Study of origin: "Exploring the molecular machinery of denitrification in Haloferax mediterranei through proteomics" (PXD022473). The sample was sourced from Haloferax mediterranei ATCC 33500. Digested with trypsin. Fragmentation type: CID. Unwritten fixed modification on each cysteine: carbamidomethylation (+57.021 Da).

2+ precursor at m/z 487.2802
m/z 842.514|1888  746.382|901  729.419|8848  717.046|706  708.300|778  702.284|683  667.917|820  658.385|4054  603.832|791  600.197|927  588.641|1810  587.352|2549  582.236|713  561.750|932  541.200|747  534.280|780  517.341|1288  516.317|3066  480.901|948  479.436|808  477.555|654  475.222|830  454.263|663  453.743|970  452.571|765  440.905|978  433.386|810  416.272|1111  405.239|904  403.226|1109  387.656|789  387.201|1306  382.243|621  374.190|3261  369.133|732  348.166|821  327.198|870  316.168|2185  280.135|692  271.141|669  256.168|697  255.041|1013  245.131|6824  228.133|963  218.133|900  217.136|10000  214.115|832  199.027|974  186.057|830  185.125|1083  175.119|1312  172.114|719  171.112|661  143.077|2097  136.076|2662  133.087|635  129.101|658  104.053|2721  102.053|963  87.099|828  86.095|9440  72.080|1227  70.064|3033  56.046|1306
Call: MLAAALIDR - 99%
Explained intensity: 52%
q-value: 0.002
Protein match: 2-methylcitrate dehydratase (prpD, I3R9U2)
Organism: Haloferax mediterranei
Observed mass: 972.546 Da
Termini: one end was not made by the enzyme
Residues whose order the peaks leave open: I7-D8
What each peak is:
* 86.095 = immonium L/I
* 87.099 = immonium L/I isotope
* 104.053 = immonium M
* 175.119 = y1+
* 217.136 = a2+
* 245.131 = b2+
* 316.168 = b3+
* 387.201 = b4+
* 403.226 = y3+
* 516.317 = y4+
* 587.352 = y5+
* 658.385 = y6+
* 729.419 = y7+
* 842.514 = y8+